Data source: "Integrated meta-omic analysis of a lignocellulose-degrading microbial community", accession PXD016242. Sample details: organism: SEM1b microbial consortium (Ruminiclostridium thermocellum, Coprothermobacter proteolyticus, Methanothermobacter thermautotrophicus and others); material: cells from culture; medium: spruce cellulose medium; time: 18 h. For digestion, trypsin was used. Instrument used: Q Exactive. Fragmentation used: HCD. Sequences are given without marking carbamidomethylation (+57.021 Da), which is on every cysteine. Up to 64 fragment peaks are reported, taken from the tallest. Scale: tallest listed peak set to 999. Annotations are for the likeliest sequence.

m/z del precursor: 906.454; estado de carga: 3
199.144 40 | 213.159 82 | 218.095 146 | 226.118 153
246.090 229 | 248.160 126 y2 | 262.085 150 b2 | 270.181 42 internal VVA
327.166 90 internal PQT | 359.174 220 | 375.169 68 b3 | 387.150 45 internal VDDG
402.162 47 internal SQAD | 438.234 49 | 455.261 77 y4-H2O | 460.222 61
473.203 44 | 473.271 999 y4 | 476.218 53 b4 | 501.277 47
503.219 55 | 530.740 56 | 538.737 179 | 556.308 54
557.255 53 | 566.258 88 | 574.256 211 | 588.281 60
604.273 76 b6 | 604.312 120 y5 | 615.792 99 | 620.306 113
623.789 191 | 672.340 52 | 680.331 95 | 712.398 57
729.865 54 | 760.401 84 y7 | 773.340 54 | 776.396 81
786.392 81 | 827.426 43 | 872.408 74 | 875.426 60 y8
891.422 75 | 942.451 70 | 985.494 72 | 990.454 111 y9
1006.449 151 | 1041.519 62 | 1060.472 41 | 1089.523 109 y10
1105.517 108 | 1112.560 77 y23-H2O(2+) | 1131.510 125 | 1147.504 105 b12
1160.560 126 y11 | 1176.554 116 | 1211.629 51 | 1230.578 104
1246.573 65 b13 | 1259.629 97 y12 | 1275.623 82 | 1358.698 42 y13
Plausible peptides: {"NM[Oxidation]ITGASQADAAVLVVAVDDGVMPQTK": 0.98}
Mods: oxidation on M2
Elemental formula: C114H193N31O41S2
Source protein: Elongation factor 1-alpha (tuf, O27132)
Location: 91-117
Species: Methanothermobacter thermautotrophicus
Neutral mass: 2716.340 Da
Residues the ladder does not order: N1-M2, G5-A6, S7-A12, G21-V22, P24-Q25, T26-K27